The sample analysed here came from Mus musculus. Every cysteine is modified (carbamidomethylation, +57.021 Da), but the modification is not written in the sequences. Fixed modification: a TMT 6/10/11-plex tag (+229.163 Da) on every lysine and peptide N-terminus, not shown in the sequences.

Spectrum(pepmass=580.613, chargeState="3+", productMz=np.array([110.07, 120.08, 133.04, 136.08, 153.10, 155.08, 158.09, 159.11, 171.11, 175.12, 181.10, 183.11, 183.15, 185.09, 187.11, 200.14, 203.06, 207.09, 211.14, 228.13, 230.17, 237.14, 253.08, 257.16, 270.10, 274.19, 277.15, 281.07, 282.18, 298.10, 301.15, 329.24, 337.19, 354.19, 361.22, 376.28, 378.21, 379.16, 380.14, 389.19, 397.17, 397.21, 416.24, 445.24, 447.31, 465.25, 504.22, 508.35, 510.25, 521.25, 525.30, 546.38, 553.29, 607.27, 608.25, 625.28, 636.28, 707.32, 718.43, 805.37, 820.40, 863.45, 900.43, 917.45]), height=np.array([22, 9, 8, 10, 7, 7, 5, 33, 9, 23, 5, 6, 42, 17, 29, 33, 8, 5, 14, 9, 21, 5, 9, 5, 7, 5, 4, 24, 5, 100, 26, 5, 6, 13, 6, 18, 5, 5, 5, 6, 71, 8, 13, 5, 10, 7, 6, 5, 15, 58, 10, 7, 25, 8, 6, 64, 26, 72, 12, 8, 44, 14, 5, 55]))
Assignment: no confident match
Precursor neutral mass: 1738.817 Da